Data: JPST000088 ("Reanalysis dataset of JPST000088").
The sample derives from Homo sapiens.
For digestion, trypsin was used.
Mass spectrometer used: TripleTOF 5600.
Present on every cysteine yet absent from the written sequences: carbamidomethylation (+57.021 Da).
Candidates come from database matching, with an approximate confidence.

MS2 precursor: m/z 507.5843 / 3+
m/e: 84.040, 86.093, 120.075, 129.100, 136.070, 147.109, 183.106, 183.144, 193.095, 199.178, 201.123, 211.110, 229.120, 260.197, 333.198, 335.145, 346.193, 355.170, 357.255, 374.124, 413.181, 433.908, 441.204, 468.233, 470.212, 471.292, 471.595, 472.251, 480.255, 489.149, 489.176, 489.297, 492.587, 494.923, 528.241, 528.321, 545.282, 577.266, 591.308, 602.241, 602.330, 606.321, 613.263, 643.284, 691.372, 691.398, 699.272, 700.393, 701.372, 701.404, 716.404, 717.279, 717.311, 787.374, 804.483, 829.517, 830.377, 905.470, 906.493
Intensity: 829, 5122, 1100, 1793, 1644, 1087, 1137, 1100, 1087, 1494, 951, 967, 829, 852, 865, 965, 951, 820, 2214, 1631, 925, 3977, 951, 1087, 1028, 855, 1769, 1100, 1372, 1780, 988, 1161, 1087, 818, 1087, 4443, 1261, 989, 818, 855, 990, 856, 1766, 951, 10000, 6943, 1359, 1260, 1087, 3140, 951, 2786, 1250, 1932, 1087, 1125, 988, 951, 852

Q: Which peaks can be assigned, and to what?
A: 86.09: immonium L/I; 201.12: a2; 211.11: b2-H2O; 229.12: b2; 260.20: y2; 346.19: y6 2+; 357.26: y3; 471.29: y4; 528.32: y5; 602.24: b6; 691.37: y6; 717.28: b7

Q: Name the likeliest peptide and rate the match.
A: EVDSGNDIYGNPIK
Posterior probability: 99%
Runners-up: n/a

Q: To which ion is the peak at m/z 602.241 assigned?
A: The signal at m/z 602.241 is annotated b6: the first 6 residues (EVDSGN), charge 1+.

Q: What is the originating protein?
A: Metalloproteinase inhibitor 2 (TIMP2, P16035), residues 54 to 67.

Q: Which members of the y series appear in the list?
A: y2, y3, y4, y5 and y6.

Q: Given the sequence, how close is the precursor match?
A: Compared with the calculated m/z (507.5791), the error amounts to +10.3 ppm.